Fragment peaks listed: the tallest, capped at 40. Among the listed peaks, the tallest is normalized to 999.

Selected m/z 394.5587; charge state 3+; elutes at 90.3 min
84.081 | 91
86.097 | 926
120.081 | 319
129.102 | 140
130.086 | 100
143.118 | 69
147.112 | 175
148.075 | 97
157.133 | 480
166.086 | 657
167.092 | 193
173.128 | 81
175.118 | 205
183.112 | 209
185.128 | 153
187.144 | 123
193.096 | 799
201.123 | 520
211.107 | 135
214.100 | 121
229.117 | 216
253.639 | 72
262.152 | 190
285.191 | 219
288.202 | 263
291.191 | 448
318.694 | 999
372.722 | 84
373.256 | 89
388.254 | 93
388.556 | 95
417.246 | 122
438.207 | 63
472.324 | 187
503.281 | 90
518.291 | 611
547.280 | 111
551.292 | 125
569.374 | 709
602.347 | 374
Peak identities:
  86.097 immonium L/I
  175.118 y1
  288.202 y2
  388.556 precursor-18^3+
  417.246 y3
  438.207 b3
  518.291 y4
  551.292 b4
Sequence: HK[+57.0215]DLITEIR
Posterior probability: 0.25
Other contenders: H[+57.0215]KDLITEIR, probability 0.20; [+57.0215]-HKDLITEIR, probability 0.20; HKD[+57.0215]LITEIR, probability 0.05
Same sequence; the site is what is uncertain.
Observed mass: 1180.654 Da

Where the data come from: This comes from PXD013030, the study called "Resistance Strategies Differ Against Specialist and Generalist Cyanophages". Sample details: organism: Synechococcus; treatment: cyanophage infection. The protease here was trypsin. Setup: Q Exactive, HCD.